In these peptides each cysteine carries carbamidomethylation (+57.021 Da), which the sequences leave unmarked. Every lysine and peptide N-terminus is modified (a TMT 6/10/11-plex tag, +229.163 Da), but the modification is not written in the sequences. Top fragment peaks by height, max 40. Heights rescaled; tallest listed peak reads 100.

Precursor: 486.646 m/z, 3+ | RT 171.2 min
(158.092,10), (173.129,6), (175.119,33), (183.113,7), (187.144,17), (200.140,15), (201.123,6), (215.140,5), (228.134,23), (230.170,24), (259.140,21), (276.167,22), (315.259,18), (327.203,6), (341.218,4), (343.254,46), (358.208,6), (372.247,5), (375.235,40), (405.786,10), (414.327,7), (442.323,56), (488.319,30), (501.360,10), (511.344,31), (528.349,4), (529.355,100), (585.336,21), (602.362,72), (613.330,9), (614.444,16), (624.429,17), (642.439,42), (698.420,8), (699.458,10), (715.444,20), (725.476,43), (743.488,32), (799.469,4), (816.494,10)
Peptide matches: {"LVSLTLNLVTR": 0.99}
Modified residues: only the fixed ones; Matched intensity: 96%; Backbone bonds with an ion: 10 of 10; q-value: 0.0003; Protein: Polymeric immunoglobulin receptor (PIGR, P01833); Protein's organism: Homo sapiens
Assignments: 158.09 y1-NH3, 173.13 int. SL-CO, 175.12 y1, 183.11 int. SL-H2O, 187.14 int. LT-CO, 200.14 int. LN-CO, 201.12 int. SL, 215.14 int. LT, 228.13 int. LN, 230.17 cleaved tag, 259.14 y2-NH3, 276.17 y2, 315.26 a1, 327.20 int. NLV, 341.22 int. LNL, 343.25 b1, 358.21 y3-NH3, 375.24 y3, 414.33 a2, 442.32 b2, 488.32 y4, 501.36 a3, 511.34 b3-H2O, 529.36 b3, 585.34 y5-NH3, 602.36 y5, 614.44 a4, 624.43 b4-H2O, 642.44 b4, 698.42 y6-NH3, 715.44 y6, 725.48 b5-H2O, 743.49 b5, 799.47 y7-NH3, 816.49 y7

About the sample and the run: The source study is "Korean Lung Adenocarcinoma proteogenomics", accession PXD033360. Sample species: Homo sapiens. Sample details: material: lung tissue; clinical group: never-smoker lung adenocarcinoma without EGFR or ALK alteration; extract: tryptic peptides, high-pH reversed-phase fraction, global proteome; fraction: 12. Protease for the digest: trypsin. Instrument used: Q Exactive. Fragmentation used: HCD.